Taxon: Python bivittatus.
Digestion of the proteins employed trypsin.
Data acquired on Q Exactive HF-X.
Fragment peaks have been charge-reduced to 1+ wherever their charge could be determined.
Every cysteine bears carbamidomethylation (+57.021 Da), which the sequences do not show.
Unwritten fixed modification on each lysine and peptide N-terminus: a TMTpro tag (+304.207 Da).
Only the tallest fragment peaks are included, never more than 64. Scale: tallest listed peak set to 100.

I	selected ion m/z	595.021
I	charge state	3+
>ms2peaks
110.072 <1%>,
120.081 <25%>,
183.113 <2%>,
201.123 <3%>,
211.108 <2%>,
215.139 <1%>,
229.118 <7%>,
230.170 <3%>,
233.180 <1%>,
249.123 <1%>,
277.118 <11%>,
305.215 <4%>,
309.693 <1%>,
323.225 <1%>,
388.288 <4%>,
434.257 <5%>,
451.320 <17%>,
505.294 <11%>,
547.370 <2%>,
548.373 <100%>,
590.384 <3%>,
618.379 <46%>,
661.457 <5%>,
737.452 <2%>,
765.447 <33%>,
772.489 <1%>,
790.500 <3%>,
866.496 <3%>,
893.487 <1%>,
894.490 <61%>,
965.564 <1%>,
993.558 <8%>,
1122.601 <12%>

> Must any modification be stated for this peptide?
No, none to report.

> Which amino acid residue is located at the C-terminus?
Lysine (K)

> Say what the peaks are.
- 451.320: y1+ +K
- 548.373: y2+ +P
- 661.457: y3+ +L
- 790.500: y4+ +E
- 434.257: b1+ +E
- 505.294: b2+ +A
- 618.379: b3+ +L
- 765.447: b4+ +F
- 894.490: b5+ +E
- 993.558: b6+ +V
- 1122.601: b7+ +E
- 772.489: y4-H2O+
- 590.384: a3+
- 737.452: a4+
- 866.496: a5+
- 965.564: a6+
- 201.123: int(EV-CO)
- 211.108: int(EV-H2O)
- 229.118: int(EV)
- 249.123: int(FE-CO)
- 277.118: int(FE)
- 120.081: immonium F
- 305.215: whole tag

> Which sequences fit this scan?
EALFEVELPK
Est. probability: 0.99

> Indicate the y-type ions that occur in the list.
y1, y2, y3 and y4.